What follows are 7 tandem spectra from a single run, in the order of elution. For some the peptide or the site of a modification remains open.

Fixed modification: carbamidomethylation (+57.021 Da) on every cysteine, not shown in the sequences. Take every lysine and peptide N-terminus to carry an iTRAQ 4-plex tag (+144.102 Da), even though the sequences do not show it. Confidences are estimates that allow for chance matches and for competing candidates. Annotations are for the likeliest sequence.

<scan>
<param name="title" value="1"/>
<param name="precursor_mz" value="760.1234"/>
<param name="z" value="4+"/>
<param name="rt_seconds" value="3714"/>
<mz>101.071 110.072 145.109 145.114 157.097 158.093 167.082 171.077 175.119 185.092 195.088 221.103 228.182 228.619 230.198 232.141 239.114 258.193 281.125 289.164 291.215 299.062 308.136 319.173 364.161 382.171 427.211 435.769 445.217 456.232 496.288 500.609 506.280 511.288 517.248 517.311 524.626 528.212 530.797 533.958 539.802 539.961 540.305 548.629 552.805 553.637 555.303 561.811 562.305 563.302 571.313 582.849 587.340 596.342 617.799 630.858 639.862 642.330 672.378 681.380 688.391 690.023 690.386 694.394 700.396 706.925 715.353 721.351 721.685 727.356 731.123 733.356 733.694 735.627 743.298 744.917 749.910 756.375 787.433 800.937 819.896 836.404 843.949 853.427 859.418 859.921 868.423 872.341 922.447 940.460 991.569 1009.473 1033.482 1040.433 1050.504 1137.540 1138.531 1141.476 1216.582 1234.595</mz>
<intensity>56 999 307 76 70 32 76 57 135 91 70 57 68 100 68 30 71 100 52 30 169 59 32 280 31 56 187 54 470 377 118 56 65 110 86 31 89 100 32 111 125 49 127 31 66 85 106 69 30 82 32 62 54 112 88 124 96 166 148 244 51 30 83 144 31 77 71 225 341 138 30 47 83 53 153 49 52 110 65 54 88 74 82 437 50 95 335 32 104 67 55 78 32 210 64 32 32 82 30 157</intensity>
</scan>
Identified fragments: imm. Q at 101.071 | imm. H at 110.072 | whole tag at 145.109 | internal SP-28 at 157.097 | y1-17 at 158.093 | internal SP-18 at 167.082 | y1 at 175.119 | internal SP at 185.092 | internal HG at 195.088 | internal TH-18 at 221.103 | y4^2+ at 228.619 | a1 at 230.198 | internal TH at 239.114 | b1 at 258.193 | y3 at 319.173 | y4 at 456.232 | b7^2+ at 496.288 | b12^3+ at 506.280 | b4 at 517.311 | b8-18^2+ at 530.797 | b8^2+ at 539.802 | b13^3+ at 539.961 | b8^2+ iso1 at 540.305 | y5 at 555.303 | b9-18^2+ at 587.340 | b9^2+ at 596.342 | y12-98^2+ at 617.799 | b10-18^2+ at 630.858 | b10^2+ at 639.862 | y6 at 642.330 | b11-18^2+ at 681.380 | b11^2+ at 690.386 | b12-18^2+ at 749.910 | y7 at 756.375 | y8-17 at 836.404 | b14-18^2+ at 843.949 | y8 at 853.427 | y9-98 at 922.447 | b7 at 991.569 | y10-98 at 1050.504 | y11-98 at 1137.540 | y12-98 at 1234.595
Proposed sequence: LTSASKDSLSTHTSPSQS[Phospho]PNSVHGSR as its M+1 isotope
Reliability: 60%
Other candidates: LTSASKDSLSTHTSPS[Phospho]QSPNSVHGSR as its M+1 isotope (prob. 10%); LTSASKDSLST[Phospho]HTSPSQSPNSVHGSR as its M+1 isotope (prob. 10%); LTSASKDS[Phospho]LSTHTSPSQSPNSVHGSR as its M+1 isotope (prob. 5%)

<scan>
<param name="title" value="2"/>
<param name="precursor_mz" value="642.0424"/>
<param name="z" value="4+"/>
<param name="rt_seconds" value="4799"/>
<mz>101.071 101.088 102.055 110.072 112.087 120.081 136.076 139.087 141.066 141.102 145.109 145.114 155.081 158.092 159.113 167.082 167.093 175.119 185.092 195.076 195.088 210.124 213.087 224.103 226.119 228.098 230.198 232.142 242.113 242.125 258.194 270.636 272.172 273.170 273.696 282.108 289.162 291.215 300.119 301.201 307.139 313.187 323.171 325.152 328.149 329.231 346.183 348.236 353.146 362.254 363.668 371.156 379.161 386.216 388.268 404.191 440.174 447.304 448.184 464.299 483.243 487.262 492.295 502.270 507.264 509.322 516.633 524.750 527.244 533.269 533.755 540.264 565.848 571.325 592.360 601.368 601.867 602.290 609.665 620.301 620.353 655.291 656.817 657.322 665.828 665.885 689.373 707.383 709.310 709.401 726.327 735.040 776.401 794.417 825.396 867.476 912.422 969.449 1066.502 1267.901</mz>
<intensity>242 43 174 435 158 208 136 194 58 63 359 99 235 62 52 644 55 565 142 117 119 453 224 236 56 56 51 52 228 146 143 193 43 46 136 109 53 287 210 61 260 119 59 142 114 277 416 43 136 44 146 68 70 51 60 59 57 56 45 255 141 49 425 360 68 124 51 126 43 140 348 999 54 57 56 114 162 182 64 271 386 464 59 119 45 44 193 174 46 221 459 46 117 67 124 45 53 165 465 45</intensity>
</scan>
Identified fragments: imm. Q at 101.071 | imm. H at 110.072 | imm. R-17 at 112.087 | imm. Y at 136.076 | whole tag at 145.109 | internal PG at 155.081 | y1-17 at 158.092 | internal GH-28 at 167.093 | y1 at 175.119 | internal PD-28 at 185.092 | internal GH at 195.088 | internal PD at 213.087 | internal PGS-18 at 224.103 | internal APG at 226.119 | a1 at 230.198 | y2 at 232.142 | internal PGS at 242.113 | y5^2+ at 242.125 | b1 at 258.194 | y6^2+ at 270.636 | internal PDS-18 at 282.108 | y3 at 289.162 | internal PDS at 300.119 | y7^2+ at 328.149 | b2 at 329.231 | y4 at 346.183 | y8^2+ at 363.668 | internal PDSA at 371.156 | internal YQS at 379.161 | a3 at 464.299 | y5 at 483.243 | b3 at 492.295 | y12-18^2+ at 524.750 | internal PGSVAN[Deamidated] at 527.244 | y12^2+ at 533.755 | y6 at 540.264 | a4 at 592.360 | b4 at 620.353 | y7 at 655.291 | b5-18 at 689.373 | b5 at 707.383 | y8 at 726.327 | b6-18 at 776.401 | b6 at 794.417 | y9 at 825.396 | y10 at 912.422 | y11 at 969.449 | y12 at 1066.502
Proposed sequence: IAYQSSAS[Phospho]PPDSAPGSVAN[Deamidated]GHGGGR
Reliability: 90%
Mods: phosphorylation on S8 and deamidation on N19
Mass error: -0.4 ppm

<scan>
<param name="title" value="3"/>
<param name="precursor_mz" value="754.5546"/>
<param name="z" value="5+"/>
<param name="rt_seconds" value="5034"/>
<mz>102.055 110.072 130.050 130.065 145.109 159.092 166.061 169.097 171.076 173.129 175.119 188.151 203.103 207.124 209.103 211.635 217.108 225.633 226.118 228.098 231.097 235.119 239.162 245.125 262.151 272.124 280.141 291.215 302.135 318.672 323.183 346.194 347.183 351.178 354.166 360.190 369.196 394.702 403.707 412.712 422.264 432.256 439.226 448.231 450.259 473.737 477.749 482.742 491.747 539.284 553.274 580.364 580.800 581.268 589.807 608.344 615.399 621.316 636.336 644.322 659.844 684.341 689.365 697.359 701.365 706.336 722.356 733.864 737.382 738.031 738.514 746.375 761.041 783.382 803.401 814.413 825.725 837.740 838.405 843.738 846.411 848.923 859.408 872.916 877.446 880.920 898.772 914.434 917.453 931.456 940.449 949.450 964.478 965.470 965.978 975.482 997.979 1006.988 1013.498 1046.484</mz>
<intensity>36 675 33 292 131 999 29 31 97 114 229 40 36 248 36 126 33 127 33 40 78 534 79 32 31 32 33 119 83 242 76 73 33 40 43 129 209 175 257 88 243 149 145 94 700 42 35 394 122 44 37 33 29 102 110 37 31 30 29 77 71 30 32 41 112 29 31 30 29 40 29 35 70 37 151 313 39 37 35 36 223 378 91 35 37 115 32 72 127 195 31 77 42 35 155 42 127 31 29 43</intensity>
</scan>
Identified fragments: imm. E at 102.055 | imm. H at 110.072 | whole tag at 145.109 | imm. W at 159.092 | y1 at 175.119 | a1 at 188.151 | internal TE-28 at 203.103 | internal PH-28 at 207.124 | internal AH at 209.103 | b3^2+ at 225.633 | internal TE at 231.097 | internal PH at 235.119 | y2-17 at 245.125 | y2 at 262.151 | internal EAA at 272.124 | internal AAH at 280.141 | internal TEA at 302.135 | b4^2+ at 318.672 | internal AAAH at 351.178 | b5-18^2+ at 360.190 | b5^2+ at 369.196 | b6-18^2+ at 403.707 | b6^2+ at 412.712 | a3 at 422.264 | y4 at 432.256 | b7-18^2+ at 439.226 | b7^2+ at 448.231 | b3 at 450.259 | b8-18^2+ at 482.742 | b8^2+ at 491.747 | b9-18^2+ at 539.284 | b10-18^2+ at 589.807 | a4 at 608.344 | b4 at 636.336 | y12^2+ at 659.844 | b5 at 737.382 | y8 at 746.375 | y9 at 803.401 | y15-64^2+ at 814.413 | y15^2+ at 846.411 | b7-18 at 877.446 | y16-98^2+ at 880.920 | y10-17 at 914.434 | y10 at 931.456 | y17-98^2+ at 949.450 | b8-18 at 964.478 | y18-98^2+ at 997.979 | y11 at 1046.484
Proposed sequence: APHWTSASLTEAAAHPHS[Phospho]PEM[Oxidation]KDQGGAGEGLSR as its M+1 isotope
Reliability: 90%
Other candidates: APHWTSAS[Phospho]LTEAAAHPHSPEM[Oxidation]KDQGGAGEGLSR as its M+1 isotope (prob. 5%)
Mods: phosphorylation on S18 and oxidation on M21

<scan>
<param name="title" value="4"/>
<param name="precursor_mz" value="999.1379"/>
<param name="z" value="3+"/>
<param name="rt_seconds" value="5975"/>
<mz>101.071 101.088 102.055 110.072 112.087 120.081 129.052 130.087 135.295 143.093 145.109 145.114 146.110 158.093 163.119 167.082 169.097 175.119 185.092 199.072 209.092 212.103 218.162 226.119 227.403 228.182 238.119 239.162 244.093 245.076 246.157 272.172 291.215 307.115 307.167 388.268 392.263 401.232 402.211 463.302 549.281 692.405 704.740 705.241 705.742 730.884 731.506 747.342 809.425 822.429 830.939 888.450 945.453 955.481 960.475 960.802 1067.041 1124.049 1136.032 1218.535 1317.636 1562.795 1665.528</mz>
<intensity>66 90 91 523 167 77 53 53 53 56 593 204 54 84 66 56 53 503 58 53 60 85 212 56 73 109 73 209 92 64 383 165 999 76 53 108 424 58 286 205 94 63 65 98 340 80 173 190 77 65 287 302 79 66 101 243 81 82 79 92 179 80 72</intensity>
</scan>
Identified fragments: imm. Q at 101.071 | imm. E at 102.055 | imm. R-17 at 112.087 | imm. F at 120.081 | whole tag at 145.109 | y1^2+ at 146.110 | a1 at 218.162 | b1 at 246.157 | y1 at 291.215 | y2 at 392.263 | b3-98 at 402.211 | y3 at 463.302 | b4-98 at 549.281 | y5 at 692.405 | y12^2+ at 730.884 | y14-17^2+ at 822.429 | y14^2+ at 830.939 | y15^2+ at 888.450 | y19^2+ at 1124.049
Proposed sequence: TSS[Phospho]FTDQLDDVTPNRENASTQATK as its M+1 isotope
Reliability: 45%
Other candidates: TS[Phospho]SFTDQLDDVTPNRENASTQATK as its M+1 isotope (prob. 25%); TSSFT[Phospho]DQLDDVTPNRENASTQATK as its M+1 isotope (prob. 20%)

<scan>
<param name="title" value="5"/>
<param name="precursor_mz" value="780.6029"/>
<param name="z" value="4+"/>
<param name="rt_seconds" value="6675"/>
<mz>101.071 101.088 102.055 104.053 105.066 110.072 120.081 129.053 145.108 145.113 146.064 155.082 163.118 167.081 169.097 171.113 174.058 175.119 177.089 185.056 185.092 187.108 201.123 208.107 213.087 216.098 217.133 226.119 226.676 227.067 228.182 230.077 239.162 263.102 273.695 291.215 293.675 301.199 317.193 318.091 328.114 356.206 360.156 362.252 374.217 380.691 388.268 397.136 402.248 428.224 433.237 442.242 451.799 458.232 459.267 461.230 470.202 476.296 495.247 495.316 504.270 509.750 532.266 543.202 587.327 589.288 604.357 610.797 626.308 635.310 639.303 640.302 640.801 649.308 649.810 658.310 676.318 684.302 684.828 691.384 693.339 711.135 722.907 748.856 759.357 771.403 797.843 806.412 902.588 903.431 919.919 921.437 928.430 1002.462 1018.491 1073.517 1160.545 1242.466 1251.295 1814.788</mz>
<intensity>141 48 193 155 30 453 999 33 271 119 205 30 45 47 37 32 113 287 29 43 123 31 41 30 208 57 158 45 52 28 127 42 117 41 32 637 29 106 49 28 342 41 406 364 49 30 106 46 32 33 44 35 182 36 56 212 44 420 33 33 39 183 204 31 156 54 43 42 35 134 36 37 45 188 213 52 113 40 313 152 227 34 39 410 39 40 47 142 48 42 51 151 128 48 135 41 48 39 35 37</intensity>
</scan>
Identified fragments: imm. Q at 101.071 | imm. M at 104.053 | imm. H at 110.072 | imm. F at 120.081 | whole tag at 145.108 | internal PD-28 at 185.092 | internal IS at 201.123 | internal PD at 213.087 | internal SQ at 216.098 | internal QP at 226.119 | internal FD at 263.102 | y1 at 291.215 | internal DDS at 318.091 | internal PDD at 328.114 | internal PFD at 360.156 | y2 at 362.252 | a3 at 433.237 | y3-17 at 459.267 | b3 at 461.230 | y3 at 476.296 | a4 at 504.270 | y8^2+ at 509.750 | b4 at 532.266 | internal PDDSQ at 543.202 | y4-17 at 587.327 | b5 at 589.288 | y4 at 604.357 | y10^2+ at 640.801 | b12-98^2+ at 649.308 | b12-98^2+ iso1 at 649.810 | b6-18 at 658.310 | b6 at 676.318 | b13-98^2+ at 684.828 | y5 at 691.384 | b14-98^2+ at 748.856 | b7-98 at 759.357 | b14^2+ at 797.843 | y6 at 806.412 | y7-18 at 903.431 | y7 at 921.437 | b17-98^2+ at 928.430 | y8 at 1018.491 | b10-98 at 1073.517 | b11-98 at 1160.545
Proposed sequence: MGQAGST[Phospho]ISNSHAQPFDFPDDSQNAK as its M+1 isotope
Reliability: 50%
Other candidates: MGQAGSTIS[Phospho]NSHAQPFDFPDDSQNAK as its M+1 isotope (prob. 35%); MGQAGSTISNS[Phospho]HAQPFDFPDDSQNAK as its M+1 isotope (prob. 5%); MGQAGS[Phospho]TISNSHAQPFDFPDDSQNAK as its M+1 isotope (prob. 5%)

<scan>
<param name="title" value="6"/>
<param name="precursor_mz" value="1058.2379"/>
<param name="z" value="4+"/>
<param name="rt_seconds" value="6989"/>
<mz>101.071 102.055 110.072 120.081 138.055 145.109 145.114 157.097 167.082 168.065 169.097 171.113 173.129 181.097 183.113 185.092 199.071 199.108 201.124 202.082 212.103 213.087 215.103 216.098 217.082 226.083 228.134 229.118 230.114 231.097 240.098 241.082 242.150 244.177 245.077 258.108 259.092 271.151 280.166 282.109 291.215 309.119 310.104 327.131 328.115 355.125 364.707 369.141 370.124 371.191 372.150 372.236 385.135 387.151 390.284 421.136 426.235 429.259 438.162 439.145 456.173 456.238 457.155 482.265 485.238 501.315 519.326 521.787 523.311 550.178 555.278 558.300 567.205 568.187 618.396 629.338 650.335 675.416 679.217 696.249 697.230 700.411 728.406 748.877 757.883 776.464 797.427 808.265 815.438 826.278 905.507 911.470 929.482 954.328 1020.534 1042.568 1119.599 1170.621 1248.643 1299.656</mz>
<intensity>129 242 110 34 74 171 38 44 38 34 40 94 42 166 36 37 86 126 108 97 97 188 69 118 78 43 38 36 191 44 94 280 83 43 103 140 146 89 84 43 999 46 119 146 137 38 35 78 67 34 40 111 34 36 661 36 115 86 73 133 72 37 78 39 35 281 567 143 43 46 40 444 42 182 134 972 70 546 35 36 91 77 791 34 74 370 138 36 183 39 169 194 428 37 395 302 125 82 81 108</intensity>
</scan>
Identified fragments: imm. Q at 101.071 | imm. E at 102.055 | whole tag at 145.109 | internal GV at 157.097 | internal AV at 171.113 | internal TV-28 at 173.129 | internal PT-18 at 181.097 | internal TV-18 at 183.113 | internal ES-18 at 199.071 | internal PT at 199.108 | internal TV at 201.124 | internal SN at 202.082 | internal TQ-18 at 212.103 | internal ET-18 at 213.087 | internal VD at 215.103 | internal NT at 216.098 | internal ES at 217.082 | internal NI at 228.134 | internal EV at 229.118 | internal TQ at 230.114 | internal ET at 231.097 | internal QE-18 at 240.098 | internal EE-18 at 241.082 | internal IQ at 242.150 | b1 at 244.177 | internal DE at 245.077 | internal QE at 258.108 | internal EE at 259.092 | y1 at 291.215 | internal QEE-18 at 369.141 | internal IQE at 371.191 | internal QEN at 372.150 | b2 at 372.236 | internal QEE at 387.151 | y2 at 390.284 | internal PTVQ at 426.235 | b3 at 429.259 | internal NIQE at 485.238 | y3-18 at 501.315 | y3 at 519.326 | internal PTVQE at 555.278 | b4 at 558.300 | y4 at 618.396 | b5 at 629.338 | y5 at 675.416 | a6 at 700.411 | b6 at 728.406 | y6 at 776.464 | b7-18 at 797.427 | b7 at 815.438 | y7 at 905.507 | b8-18 at 911.470 | b8 at 929.482 | y8 at 1020.534 | b9 at 1042.568 | y9 at 1119.599 | b10 at 1170.621 | y10 at 1248.643 | b11 at 1299.656
Proposed sequence: VQGEAVSNIQENTQT[Phospho]PTVQEESEEEEVDETGVEVK as its M+1 isotope
Reliability: 55%
Other candidates: VQGEAVSNIQENTQTPTVQEES[Phospho]EEEEVDETGVEVK as its M+1 isotope (prob. 15%); VQGEAVSNIQENTQTPT[Phospho]VQEESEEEEVDETGVEVK as its M+1 isotope (prob. 10%); VQGEAVSNIQENT[Phospho]QTPTVQEESEEEEVDETGVEVK as its M+1 isotope (prob. 5%)

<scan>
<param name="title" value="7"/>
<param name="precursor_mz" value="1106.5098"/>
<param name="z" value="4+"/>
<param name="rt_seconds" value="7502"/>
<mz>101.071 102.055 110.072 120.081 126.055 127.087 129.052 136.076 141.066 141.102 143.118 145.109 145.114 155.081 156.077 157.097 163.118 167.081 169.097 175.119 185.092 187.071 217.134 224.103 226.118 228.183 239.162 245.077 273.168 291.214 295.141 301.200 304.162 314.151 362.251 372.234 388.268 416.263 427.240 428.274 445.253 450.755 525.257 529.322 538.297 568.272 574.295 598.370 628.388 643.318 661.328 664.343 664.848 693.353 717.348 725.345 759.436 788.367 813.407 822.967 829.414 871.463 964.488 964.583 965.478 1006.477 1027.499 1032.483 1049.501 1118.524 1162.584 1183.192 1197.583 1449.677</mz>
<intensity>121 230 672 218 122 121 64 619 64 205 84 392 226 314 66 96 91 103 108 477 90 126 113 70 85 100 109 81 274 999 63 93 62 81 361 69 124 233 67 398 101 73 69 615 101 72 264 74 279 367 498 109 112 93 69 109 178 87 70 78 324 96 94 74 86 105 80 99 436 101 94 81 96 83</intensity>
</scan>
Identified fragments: imm. Q at 101.071 | imm. E at 102.055 | imm. H at 110.072 | imm. F at 120.081 | internal GP-28 at 127.087 | imm. Y at 136.076 | internal PA-28 at 141.102 | whole tag at 145.109 | internal GP at 155.081 | internal SP-28 at 157.097 | internal SP-18 at 167.081 | internal PA at 169.097 | internal SP at 185.092 | internal EG at 187.071 | internal DE at 245.077 | b1 at 273.168 | y1 at 291.214 | b3-18 at 427.240 | y2 at 428.274 | b3 at 445.253 | y3 at 529.322 | b4 at 574.295 | internal PLKD at 598.370 | y4 at 628.388 | b5-18 at 643.318 | b5 at 661.328 | y11^2+ at 725.345 | y5 at 759.436 | b13^2+ at 822.967 | b7 at 829.414 | b9-17 at 1032.483 | b9 at 1049.501 | y8 at 1118.524 | b10 at 1162.584 | y11 at 1449.677
Proposed sequence: QATESPAYGIPLKDGS[Phospho]EQTDEEAEGPFSDDEMVTHK as its M+2 isotope
Reliability: 55%
Other candidates: QATESPAYGIPLKDGSEQT[Phospho]DEEAEGPFSDDEMVTHK as its M+2 isotope (prob. 30%)

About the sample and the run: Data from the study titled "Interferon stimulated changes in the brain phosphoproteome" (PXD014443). The sample was taken from Mus musculus. Experimental condition: material: primary astrocytes; extract: singly phosphorylated peptides; fraction: 2. The protein sample was treated with trypsin for digestion. What were the spectra measured on? Q Exactive.